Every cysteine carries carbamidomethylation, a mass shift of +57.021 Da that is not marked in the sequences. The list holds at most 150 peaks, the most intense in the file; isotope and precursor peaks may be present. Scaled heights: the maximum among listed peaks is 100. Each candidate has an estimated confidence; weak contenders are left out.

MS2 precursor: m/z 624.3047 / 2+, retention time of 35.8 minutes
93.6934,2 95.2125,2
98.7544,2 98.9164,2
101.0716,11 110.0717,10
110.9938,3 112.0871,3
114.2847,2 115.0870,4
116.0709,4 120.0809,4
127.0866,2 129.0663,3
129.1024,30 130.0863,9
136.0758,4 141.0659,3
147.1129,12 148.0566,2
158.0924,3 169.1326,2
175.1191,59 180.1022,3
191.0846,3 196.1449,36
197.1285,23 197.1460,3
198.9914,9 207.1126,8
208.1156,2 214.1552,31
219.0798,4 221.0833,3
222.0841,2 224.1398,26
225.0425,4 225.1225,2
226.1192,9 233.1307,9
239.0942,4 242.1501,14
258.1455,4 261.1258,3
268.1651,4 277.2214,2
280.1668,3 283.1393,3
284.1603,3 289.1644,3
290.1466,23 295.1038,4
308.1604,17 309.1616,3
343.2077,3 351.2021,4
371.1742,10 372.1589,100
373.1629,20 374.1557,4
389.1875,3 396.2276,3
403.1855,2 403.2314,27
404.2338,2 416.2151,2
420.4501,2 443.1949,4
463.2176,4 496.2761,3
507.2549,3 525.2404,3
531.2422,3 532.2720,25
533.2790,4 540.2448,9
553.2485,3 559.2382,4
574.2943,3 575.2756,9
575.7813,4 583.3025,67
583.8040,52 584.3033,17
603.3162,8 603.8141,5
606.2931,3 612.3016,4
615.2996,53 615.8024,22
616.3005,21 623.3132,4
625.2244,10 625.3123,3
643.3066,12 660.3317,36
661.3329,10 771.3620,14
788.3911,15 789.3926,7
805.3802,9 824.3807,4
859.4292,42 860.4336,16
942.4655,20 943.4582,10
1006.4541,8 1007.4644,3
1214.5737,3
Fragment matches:
- y1, 175.12
- y2, 290.15
- y3, 403.23
- y4, 532.27
- y5, 660.33
- y6, 788.39
- y7, 859.43
- y8, 1006.45
- b2, 242.15
- b3, 389.19
- y1-NH3, 158.09
- y5-NH3, 643.31
- y6-NH3, 771.36
- y8-CH4SO, 942.47
- b2-H2O, 224.14
- b2-NH3, 225.12
- b3-H2O, 371.17
- b3-NH3, 372.16
- b4-CH4SO, 396.23
- b4-NH3, 443.19
- a1, 101.07
- a2, 214.16
- parent-H2O++, 615.30
- M[Oxidation]A-CO internal, 191.08
- M[Oxidation]A internal, 219.08
- LM[Oxidation]-CO internal, 233.13
- LM[Oxidation] internal, 261.13
- imm. R-NH3, 112.09
- b3-NH3 13C, 373.16
- y3 13C, 404.23
- y4 13C, 533.28
- parent-H2O++ 13C, 615.80
- parent-H2O++ 13C2, 616.30
- y5 13C, 661.33
- y6 13C, 789.39
- y7 13C, 860.43
- y8 13C, 1007.46
Interpretation: QLM[Oxidation]AQQELDR [confident, 99%]
Modified residues: oxidation on M3
Monoisotopic mass: 1246.5976 Da
Error: -2.2 ppm
Cleavages seen: 8 of 9
Neutral mass: 1246.595 Da

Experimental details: The sample originates from Homo sapiens. Conditions of this sample: strain: COLO320. Enzyme: trypsin. Spectra were acquired by HCD fragmentation.